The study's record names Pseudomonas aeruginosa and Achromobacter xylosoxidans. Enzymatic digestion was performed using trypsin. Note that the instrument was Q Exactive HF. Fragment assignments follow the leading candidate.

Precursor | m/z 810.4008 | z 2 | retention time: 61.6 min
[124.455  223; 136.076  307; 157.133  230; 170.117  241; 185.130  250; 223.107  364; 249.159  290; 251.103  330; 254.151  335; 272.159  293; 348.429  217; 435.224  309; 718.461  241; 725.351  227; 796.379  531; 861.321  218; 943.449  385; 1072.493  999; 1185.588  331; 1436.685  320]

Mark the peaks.
  1072.493 y9
  796.379 y7
  943.449 y8
  223.107 internal-SY-28
  254.151 b3-18
  1185.588 y10
  251.103 internal-SY
  435.224 b4
  136.076 immonium Y
  272.159 b3
  185.130 b2
  157.133 a2
  725.351 y6

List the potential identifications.
IASYIEFANTAYEK (confident, 99%)

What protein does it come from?
Peptidyl-Asp metalloendopeptidase (mep72, Q9I060, Pseudomonas aeruginosa), residues 48 to 61.

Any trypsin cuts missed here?
Count: 0.